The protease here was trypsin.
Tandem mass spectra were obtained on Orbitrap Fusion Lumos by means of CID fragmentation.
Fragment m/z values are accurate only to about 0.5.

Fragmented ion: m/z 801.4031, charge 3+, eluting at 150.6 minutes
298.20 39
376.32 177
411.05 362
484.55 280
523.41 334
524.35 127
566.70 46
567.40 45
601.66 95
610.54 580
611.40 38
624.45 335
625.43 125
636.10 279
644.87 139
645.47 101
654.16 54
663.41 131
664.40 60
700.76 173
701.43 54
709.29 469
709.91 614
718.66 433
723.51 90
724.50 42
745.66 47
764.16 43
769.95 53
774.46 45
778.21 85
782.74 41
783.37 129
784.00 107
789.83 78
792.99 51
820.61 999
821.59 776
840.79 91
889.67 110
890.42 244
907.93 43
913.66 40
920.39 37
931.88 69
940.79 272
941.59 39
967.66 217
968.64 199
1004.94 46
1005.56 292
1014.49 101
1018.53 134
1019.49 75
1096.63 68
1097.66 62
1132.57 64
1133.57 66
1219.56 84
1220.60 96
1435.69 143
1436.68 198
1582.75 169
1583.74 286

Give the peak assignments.
  820.61 y5
  610.54 b9(2+)
  709.29 b11-H2O(2+)
  718.66 b11(2+)
  411.05 y5(2+)
  624.45 y3
  523.41 y2
  484.55 y6(2+)
  636.10 y9(2+)
  940.79 b15(2+)
  967.66 y6
  376.32 y1
  1582.75 b12
  1435.69 b11
  644.87 b10-H2O(2+)
  1018.53 b7
  663.41 b4
  524.35 y2 13C
  625.43 y3 13C
  840.79 b13(2+)
  723.51 y4
  1219.56 b9
  1019.49 b7 13C
  1096.63 y7
  1132.57 b8
  664.40 b4 13C
  1004.94 b16-H2O(2+)
  566.70 b8(2+)
  724.50 y4 13C

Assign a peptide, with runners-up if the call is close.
{"[TMT6plex]-GFDNPEENSSEFPVTFK[TMT6plex]": "very strong"}

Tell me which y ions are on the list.
y1, y2, y3, y4, y5, y6, y7 and y9.